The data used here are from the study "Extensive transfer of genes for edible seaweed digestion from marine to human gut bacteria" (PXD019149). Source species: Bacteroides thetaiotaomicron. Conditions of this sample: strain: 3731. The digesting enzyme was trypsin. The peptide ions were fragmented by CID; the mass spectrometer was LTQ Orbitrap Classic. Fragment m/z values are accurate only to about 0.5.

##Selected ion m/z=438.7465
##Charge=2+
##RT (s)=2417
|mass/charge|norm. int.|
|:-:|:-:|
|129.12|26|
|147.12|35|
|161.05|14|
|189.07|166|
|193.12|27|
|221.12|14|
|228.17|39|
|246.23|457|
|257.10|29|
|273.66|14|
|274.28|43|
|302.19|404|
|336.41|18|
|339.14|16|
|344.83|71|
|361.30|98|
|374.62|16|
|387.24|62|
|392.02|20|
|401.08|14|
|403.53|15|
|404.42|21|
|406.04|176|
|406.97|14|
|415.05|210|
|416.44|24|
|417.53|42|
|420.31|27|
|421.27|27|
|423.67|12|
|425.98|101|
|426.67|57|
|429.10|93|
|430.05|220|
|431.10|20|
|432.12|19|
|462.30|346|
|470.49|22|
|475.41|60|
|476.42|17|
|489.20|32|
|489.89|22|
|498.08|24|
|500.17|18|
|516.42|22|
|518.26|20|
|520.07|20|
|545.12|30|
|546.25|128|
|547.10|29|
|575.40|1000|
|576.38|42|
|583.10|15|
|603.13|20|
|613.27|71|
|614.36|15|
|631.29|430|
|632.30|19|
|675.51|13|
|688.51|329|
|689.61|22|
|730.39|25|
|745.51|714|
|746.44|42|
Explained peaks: 147.12: y1+ +K, 246.23: y2+ +V, 361.30: y3+ +D, 462.30: y4+ +T, 575.40: y5+ +I, 688.51: y6+ +I, 344.83: y6++, 745.51: y7+ +G, 189.07: b2+ +MG, 302.19: b3+ +I, 516.42: b5+ +IT, 631.29: b6+ +D, 730.39: b7+ +V, 129.12: y1-H2O+, 228.17: y2-H2O+, 613.27: b6-H2O+, 274.28: a3+, 387.24: a4+, 430.05: p-H2O++, 576.38: y5+ M+1, 614.36: b6-H2O+ M+1, 632.30: b6+ M+1, 689.61: y6+ M+1, 746.44: y7+ M+1
Candidates, best first:
1) MGIITDVK, 99%
PTMs: none; Precursor mass error: -0.2 ppm